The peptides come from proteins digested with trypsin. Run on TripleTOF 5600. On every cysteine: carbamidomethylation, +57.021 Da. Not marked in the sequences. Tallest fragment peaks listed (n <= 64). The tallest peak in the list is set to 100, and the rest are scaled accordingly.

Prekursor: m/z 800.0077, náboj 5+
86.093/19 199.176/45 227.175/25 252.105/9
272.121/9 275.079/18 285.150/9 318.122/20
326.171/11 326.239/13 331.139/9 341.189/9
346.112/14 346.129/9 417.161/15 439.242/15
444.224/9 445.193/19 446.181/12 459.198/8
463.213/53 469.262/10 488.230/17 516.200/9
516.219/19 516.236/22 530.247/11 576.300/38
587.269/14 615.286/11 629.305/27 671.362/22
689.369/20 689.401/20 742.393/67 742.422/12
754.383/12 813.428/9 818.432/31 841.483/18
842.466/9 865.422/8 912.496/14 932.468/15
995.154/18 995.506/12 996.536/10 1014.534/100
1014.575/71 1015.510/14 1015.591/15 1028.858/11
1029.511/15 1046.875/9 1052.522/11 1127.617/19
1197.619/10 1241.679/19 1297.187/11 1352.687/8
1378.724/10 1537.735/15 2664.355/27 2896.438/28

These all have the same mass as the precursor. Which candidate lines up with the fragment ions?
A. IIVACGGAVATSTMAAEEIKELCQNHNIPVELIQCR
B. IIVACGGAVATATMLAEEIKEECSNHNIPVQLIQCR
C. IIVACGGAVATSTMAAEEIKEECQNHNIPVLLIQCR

Candidate A, IIVACGGAVATSTMAAEEIKELCQNHNIPVELIQCR. For the b and y ions, the match counts are 18 for A, 10 for B and 13 for C.

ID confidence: 0.99
Fragment matches: 463.213 -> y3; 576.300 -> y4; 689.369 -> y5; 818.432 -> y6; 1014.534 -> y8; 1127.617 -> y9; 1241.679 -> y10; 1378.724 -> y11; 2664.355 -> y22; 932.468 -> y23+++; 2896.438 -> y24; 995.154 -> y25+++; 1052.522 -> y27+++; 227.175 -> b2; 326.239 -> b3; 671.362 -> b7; 742.393 -> b8; 912.496 -> b10; 318.122 -> y2-NH3; 446.181 -> y3-NH3; 996.536 -> y8-H2O; 326.171 -> internal PVE